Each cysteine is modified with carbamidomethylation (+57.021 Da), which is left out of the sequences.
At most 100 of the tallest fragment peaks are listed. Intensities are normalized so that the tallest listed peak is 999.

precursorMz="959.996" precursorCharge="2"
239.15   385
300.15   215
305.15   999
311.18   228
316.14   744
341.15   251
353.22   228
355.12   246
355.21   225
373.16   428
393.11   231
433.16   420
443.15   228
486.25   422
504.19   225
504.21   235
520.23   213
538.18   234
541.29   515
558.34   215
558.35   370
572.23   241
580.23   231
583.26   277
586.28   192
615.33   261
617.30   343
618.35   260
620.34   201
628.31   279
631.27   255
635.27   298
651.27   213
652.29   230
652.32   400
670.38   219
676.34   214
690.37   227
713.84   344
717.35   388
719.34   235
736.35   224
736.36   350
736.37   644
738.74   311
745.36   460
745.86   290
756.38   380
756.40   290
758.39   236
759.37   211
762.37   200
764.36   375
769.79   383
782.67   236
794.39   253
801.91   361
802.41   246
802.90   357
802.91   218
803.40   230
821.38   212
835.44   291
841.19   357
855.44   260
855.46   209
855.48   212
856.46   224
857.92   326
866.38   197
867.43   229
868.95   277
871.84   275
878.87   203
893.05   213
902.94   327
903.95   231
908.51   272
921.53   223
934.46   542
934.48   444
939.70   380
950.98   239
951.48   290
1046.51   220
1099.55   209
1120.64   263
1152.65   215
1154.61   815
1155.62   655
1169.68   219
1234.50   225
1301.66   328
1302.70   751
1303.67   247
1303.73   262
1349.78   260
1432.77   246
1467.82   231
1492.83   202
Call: LAMIGMFGLEVQSHVTGK with an M+1 precursor (prob. 90%)
Molecular formula: C85H140N22O24S2 | Explained intensity: 31%
Assignments: 305.15: y3; 316.14: b3; 486.25: b5; 541.29: y5; 617.30: b6; 628.31: y6; 717.35: y13^2; 736.35: a7; 745.36: y14^2; 756.38: y7; 764.36: b7; 801.91: y15^2; 821.38: b8; 855.44: y8; 857.92: b16^2; 867.43: y16^2; 902.94: y17^2; 934.46: b9; 1154.61: y11; 1155.62: y11 isotope; 1301.66: y12; 1432.77: y13

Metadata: The origin of the sample is Euglena gracilis. The sample: strain: NIES-48; material: cells; treatment: anaerobic (sealed, dark, no shaking, 2 days); medium: nitrogen-free modified Cramer-Myers medium pH 3.5; extract: K-epsilon-GG ubiquitin remnant peptide enrichment; method: timsTOF HT, 60 min gradient, DDA. Proteins were subjected to digestion with trypsin. MS2 resolution: low (0.5 m/z tolerance).